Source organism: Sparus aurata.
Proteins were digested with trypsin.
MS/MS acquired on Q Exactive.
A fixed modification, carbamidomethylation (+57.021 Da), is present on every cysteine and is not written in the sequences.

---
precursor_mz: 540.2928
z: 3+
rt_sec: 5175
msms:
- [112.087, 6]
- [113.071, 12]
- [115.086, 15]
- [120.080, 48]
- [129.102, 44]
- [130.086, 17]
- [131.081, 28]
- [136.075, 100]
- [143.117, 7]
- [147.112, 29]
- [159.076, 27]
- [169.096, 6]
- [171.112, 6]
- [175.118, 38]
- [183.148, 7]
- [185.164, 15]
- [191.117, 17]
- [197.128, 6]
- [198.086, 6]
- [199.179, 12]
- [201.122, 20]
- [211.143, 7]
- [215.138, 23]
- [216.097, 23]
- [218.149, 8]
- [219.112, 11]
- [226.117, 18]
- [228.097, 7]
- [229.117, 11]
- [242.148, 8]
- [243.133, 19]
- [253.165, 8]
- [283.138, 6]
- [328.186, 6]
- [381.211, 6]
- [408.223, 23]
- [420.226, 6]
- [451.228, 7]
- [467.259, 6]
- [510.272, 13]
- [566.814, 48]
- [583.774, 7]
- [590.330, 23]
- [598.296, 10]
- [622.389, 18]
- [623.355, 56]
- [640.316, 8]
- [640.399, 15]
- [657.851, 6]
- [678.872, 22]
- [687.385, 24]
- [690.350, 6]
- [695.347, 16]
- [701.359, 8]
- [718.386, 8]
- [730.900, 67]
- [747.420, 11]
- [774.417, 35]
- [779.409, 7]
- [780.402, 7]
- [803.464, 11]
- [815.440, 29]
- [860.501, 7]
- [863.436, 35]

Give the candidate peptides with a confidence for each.
ASSQIIRPAPFFER 99%

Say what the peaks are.
175.118: y1 | 451.228: y3 | 226.117: y3^2 | 598.296: y4 | 695.347: y5 | 863.436: y7 | 510.272: y8^2 | 566.814: y9^2 | 623.355: y10^2 | 687.385: y11^2 | 730.900: y12^2 | 774.417: y13^2 | 159.076: b2 | 678.872: y11-NH3^2 | 228.097: b3-H2O | 131.081: a2 | 169.096: internal-PA | 198.086: internal-SQ-H2O | 216.097: internal-SQ | 242.148: internal-QI | 112.087: imm R-NH3 | 120.080: imm F
Probable co-eluting peptide: KLSPITYPQGLAMAK (3+), giving 147.112: y1 | 218.149: y2 | 420.226: y4 | 590.330: y6 | 640.399: b6 | 718.386: y7 | 803.464: b7 | 815.440: y8